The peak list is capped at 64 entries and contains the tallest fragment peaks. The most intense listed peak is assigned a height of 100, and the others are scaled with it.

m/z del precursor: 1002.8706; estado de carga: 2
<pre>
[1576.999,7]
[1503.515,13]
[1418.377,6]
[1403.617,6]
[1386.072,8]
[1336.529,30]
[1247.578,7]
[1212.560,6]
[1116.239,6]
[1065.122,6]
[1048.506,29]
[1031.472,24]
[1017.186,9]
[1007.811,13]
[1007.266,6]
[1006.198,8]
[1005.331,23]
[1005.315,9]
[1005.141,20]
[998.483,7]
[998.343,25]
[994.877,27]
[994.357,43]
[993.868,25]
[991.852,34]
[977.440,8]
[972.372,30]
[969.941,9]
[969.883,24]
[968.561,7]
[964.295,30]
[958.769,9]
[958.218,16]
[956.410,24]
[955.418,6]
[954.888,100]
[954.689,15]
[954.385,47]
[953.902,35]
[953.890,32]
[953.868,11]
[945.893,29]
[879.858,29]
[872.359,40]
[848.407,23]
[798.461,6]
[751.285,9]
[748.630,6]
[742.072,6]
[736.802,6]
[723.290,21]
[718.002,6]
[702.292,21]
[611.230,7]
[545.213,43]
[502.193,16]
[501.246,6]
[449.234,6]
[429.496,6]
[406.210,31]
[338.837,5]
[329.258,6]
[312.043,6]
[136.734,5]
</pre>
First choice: [Gln->pyro-Glu]-QKM[Oxidation]DS[Phospho]DEDEKEGEEEK
Estimated probability: 90%
Modifications: cyclisation to pyroglutamate on the N-terminus, oxidation on M3 and phosphorylation on S5; Formula: C75H118N19O41PS; Error: +3.8 ppm; Bonds covered: 4 of 15; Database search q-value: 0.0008; Protein's organism: Homo sapiens; Observed mass: 2003.727 Da; Order taken from the database: Q1-D4, D6-D8, K10-K16
Peak identities: y7 at 848.407 | y8 at 977.440 | y11 at 1336.529 | y12 at 1503.515 | b4 at 502.193 | y6-H2O at 702.292 | prec-H3PO4++ at 953.868 | prec-H2O++ at 993.868 | prec-NH3++ at 994.357

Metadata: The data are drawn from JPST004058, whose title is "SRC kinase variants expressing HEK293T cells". Sample species: Homo sapiens. The sample: strain: HEK293T; material: cell lysate; extract: TiO2 phosphopeptide enrichment; genotype: GFP only (control). Peptides were generated by digestion with trypsin.